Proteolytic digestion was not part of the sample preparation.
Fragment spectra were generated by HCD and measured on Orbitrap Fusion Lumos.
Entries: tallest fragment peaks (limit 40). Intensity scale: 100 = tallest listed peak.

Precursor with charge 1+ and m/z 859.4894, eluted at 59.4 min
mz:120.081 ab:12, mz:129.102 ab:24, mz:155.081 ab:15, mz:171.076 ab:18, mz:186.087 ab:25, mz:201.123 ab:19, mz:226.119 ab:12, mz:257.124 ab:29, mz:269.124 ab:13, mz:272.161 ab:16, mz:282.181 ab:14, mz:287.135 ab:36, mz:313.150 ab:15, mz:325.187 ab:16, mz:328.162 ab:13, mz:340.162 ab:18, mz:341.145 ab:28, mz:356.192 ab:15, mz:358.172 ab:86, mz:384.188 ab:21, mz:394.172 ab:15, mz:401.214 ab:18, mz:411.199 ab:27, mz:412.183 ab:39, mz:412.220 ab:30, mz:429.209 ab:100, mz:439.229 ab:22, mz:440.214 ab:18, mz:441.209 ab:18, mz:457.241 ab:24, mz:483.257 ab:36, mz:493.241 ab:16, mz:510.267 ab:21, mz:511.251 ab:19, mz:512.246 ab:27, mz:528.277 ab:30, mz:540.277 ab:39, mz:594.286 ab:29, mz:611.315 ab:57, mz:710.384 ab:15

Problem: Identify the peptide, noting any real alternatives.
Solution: {"ATNAAVTVL": "95%"}

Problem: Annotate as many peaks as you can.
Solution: 429.209 -> b5 | 358.172 -> b4 | 611.315 -> b7-H2O | 412.183 -> b5-NH3 | 287.135 -> b3 | 528.277 -> b6 | 257.124 -> internal NAA | 341.145 -> b4-NH3 | 411.199 -> b5-H2O | 186.087 -> internal NA | 510.267 -> b6-H2O | 201.123 -> internal VT | 511.251 -> b6-NH3 | 340.162 -> b4-H2O | 401.214 -> a5 | 272.161 -> internal AVT | 356.192 -> internal NAAV | 710.384 -> b8-H2O

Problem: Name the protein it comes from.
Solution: T-complex protein 1 subunit theta (CCT8, P50990), residues 511 to 519.